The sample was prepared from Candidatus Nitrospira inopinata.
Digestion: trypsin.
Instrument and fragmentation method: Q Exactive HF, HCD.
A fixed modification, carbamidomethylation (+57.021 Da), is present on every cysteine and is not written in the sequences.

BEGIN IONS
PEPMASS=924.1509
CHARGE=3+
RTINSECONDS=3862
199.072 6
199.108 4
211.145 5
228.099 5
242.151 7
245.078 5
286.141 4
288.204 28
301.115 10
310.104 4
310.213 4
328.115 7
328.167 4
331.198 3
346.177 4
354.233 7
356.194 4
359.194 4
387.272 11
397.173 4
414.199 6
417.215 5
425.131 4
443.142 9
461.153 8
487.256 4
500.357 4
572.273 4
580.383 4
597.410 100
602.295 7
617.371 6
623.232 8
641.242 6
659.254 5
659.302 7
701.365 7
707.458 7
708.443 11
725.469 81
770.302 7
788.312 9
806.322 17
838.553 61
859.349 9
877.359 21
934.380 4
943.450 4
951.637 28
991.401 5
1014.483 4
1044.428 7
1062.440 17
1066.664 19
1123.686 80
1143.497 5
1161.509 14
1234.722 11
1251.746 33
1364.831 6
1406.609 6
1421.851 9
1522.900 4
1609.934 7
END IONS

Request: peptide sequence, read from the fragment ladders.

A precursor at m/z 924.1509 with charge 3+ means a neutral mass of 2769.431 Da.

From a start of water plus a proton (19.018), the y ions read from the C-terminal end:
y2 288.204: +269.186 = perhaps L/I + R (order unknown)
y3 387.272: +99.068 = V
y4 500.357: +113.085 = L/I
y5 597.410: +97.053 = P
y6 725.469: +128.059 = Q
y7 838.553: +113.084 = L/I
y8 951.637: +113.084 = L/I
y9 1066.664: +115.027 = D
y10 1123.686: +57.022 = G
y11 1251.746: +128.060 = Q
y12 1364.831: +113.085 = L/I
y13 1421.851: +57.020 = G
y14 1522.900: +101.049 = T
y15 1609.934: +87.034 = S
Beyond the last y ion, up to the whole peptide (MH+): 1160.50 = an unread stretch

b ladder from the N-terminus, baseline proton = 1.007:
b ion 461.153: +460.146 = an unread stretch
b ion 659.254: +198.101 = perhaps P + T (order unknown)
b ion 806.322: +147.068 = F
b ion 877.359: +71.037 = A
b ion 934.380: +57.021 = G
b ion 991.401: +57.021 = G
b ion 1062.440: +71.039 = A
b ion 1161.509: +99.069 = V
b ion 1406.609: +245.100 = perhaps M + N (order unknown)

From these steps alone: <gap 460.146><gap 198.101>FAGGAVSTGLQGDLLQPLV<gap 269.186>. Each L may be isoleucine.

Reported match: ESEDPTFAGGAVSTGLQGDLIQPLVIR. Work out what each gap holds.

460.146: ESED, 460.144 by calculation
198.101: PT, 198.100 by calculation
269.186: IR, 269.185 by calculation
The peptide's calculated mass is 2769.418 Da.

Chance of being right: 0.99
Peaks accounted for: 199.07: b2-18, 199.11: int PT, 211.15: int PL, 242.15: int LQ, 245.08: int ED, 286.14: int GDL, 288.20: y2, 301.12: int QGD, 310.21: int PLV, 328.12: b3-18, 328.17: int PTF-18, 346.18: int PTF, 356.19: int GLQG, 359.19: int AVST, 387.27: y3, 414.20: int LQGD, 417.22: int PTFA, 443.14: b4-18, 461.15: b4, 500.36: y4, 580.38: y5-17, 597.41: y5, 617.37: y11-18^2, 641.24: b6-18, 659.25: b6, 708.44: y6-17, 725.47: y6, 788.31: b7-18, 806.32: b7, 838.55: y7, 859.35: b8-18, 877.36: b8, 934.38: b9, 951.64: y8, 991.40: b10, 1044.43: b11-18, 1062.44: b11, 1066.66: y9, 1123.69: y10, 1143.50: b12-18, 1161.51: b12, 1234.72: y11-17, 1251.75: y11, 1364.83: y12, 1406.61: b15, 1421.85: y13, 1522.90: y14, 1609.93: y15